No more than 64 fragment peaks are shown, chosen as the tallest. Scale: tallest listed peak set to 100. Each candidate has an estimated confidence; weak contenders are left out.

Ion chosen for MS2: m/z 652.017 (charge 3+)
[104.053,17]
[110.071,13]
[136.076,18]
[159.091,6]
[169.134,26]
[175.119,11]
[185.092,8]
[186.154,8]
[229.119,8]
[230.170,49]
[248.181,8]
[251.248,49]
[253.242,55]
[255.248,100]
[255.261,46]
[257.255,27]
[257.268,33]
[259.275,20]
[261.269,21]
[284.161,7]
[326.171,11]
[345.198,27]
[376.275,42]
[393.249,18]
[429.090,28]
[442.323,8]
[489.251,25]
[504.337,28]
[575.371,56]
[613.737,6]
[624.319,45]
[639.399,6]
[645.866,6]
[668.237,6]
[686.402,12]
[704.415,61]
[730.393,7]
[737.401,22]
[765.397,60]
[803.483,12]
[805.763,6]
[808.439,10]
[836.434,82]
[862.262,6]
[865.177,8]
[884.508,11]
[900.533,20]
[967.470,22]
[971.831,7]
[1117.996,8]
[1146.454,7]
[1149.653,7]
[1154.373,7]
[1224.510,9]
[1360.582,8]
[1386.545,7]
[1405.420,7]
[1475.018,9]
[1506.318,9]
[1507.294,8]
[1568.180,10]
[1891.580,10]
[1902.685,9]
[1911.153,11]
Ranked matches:
1. (tmt)-N(deam)GSYIAMSPVEAQK(tmt), confident
PTMs: a TMT 6/10/11-plex tag on the N-terminus, deamidation on N1 and a TMT 6/10/11-plex tag on K14 | Chemical formula: C80[13C]8H142N18[15N]2O27S | Share of listed intensity explained: 44% | Bond coverage: 11 of 13 | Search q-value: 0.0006
Peak annotations:
[104.053,17] "imm(M)"
[110.071,13] "?"
[136.076,18] "imm(Y)"
[159.091,6] "?"
[169.134,26] "?"
[175.119,11] "?"
[185.092,8] "?"
[186.154,8] "?"
[229.119,8] "?"
[230.170,49] "intact tag"
[248.181,8] "?"
[251.248,49] "?"
[253.242,55] "?"
[255.248,100] "?"
[255.261,46] "?"
[257.255,27] "?"
[257.268,33] "?"
[259.275,20] "?"
[261.269,21] "?"
[284.161,7] "internal SPV"
[326.171,11] "internal PVE"
[345.198,27] "b1"
[376.275,42] "y1"
[393.249,18] "?"
[429.090,28] "?"
[442.323,8] "?"
[489.251,25] "b3"
[504.337,28] "y2"
[575.371,56] "y3"
[613.737,6] "?"
[624.319,45] "?"
[639.399,6] "?"
[645.866,6] "?"
[668.237,6] "?"
[686.402,12] "y4-H2O"
[704.415,61] "y4"
[730.393,7] "?"
[737.401,22] "a5"
[765.397,60] "b5"
[803.483,12] "y5"
[805.763,6] "?"
[808.439,10] "a6"
[836.434,82] "b6"
[862.262,6] "?"
[865.177,8] "?"
[884.508,11] "?"
[900.533,20] "y6"
[967.470,22] "b7"
[971.831,7] "?"
[1117.996,8] "?"
[1146.454,7] "?"
[1149.653,7] "?"
[1154.373,7] "?"
[1224.510,9] "?"
[1360.582,8] "?"
[1386.545,7] "?"
[1405.420,7] "?"
[1475.018,9] "?"
[1506.318,9] "?"
[1507.294,8] "?"
[1568.180,10] "?"
[1891.580,10] "?"
[1902.685,9] "?"
[1911.153,11] "?"

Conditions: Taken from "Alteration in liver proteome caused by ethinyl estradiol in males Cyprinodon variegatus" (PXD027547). Sample species: Cyprinodon variegatus. Sample conditions: run type: fraction series; material: liver; sex: male; TMT mix: 5 ethinyl estradiol 100 ng/L pools and 5 solvent control (DMSO) pools; time: 7 days exposure. Digest: trypsin. Instrument for these spectra: LTQ Orbitrap Elite.